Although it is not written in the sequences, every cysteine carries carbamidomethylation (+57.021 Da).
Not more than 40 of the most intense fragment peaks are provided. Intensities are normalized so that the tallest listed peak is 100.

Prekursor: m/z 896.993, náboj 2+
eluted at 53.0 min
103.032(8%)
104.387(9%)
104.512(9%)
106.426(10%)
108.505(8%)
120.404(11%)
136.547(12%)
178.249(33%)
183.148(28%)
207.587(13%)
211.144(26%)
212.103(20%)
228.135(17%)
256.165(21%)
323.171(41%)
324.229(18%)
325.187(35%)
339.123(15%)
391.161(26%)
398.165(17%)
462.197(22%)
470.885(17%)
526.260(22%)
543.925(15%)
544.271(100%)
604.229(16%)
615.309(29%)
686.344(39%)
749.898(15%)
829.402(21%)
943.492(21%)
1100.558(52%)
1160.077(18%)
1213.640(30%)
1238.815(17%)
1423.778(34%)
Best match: AALNPIISAIE(+14.02)AAPNDAK
Confidence: 0.40
Fragment assignments: 183.15 [int(PI-28)], 211.14 [int(PI)], 212.10 [int(NP)], 228.14 [int(LN)], 256.17 [b3], 324.23 [int(PII)], 325.19 [int(LNP)], 398.17 [int(APND)], 526.26 [y5-18], 544.27 [y5], 615.31 [y6], 686.34 [y7], 829.40 [y8], 1100.56 [y11], 1213.64 [y12], 1423.78 [y14]

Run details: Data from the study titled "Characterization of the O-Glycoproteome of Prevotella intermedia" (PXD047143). The sample was taken from Prevotella intermedia ATCC 25611 = DSM 20706. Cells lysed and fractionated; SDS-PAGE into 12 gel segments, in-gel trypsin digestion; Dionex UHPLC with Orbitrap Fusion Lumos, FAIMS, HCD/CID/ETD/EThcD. The sample: strain: ATCC 25611. Protease for the digest: trypsin. MS used: Orbitrap Fusion Lumos.